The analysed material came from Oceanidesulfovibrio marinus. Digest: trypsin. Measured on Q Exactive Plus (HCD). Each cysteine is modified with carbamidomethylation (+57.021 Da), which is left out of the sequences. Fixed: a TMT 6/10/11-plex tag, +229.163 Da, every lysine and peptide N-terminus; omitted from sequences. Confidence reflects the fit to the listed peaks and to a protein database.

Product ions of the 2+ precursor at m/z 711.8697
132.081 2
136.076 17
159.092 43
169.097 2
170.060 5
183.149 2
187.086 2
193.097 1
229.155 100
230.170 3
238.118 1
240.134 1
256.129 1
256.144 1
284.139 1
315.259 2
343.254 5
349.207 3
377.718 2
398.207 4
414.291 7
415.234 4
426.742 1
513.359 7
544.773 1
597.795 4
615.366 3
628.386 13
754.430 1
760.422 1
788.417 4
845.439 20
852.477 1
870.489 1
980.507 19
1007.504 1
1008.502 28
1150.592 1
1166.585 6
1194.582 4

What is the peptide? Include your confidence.
LAVDCGYWPL
Match confidence: near certain, 99%

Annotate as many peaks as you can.
ion	m/z
imm. Y	136.076
imm. W	159.092
y2+	229.155
whole tag	230.170
int(WP-CO)	256.144
int(WP)	284.139
a1+	315.259
b1+	343.254
b2+	414.291
y3+	415.234
b3+	513.359
b4+	628.386
a5+	760.422
b5+	788.417
b6+	845.439
a7+	980.507
b7+	1008.502
a8+	1166.585
b8+	1194.582

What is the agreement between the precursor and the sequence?
+2.3 ppm, based on a calculated m/z of 711.8681.

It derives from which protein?
Pyruvate:ferredoxin oxidoreductase (nifJ, A0ABX6NC80), residues 1093 to 1102.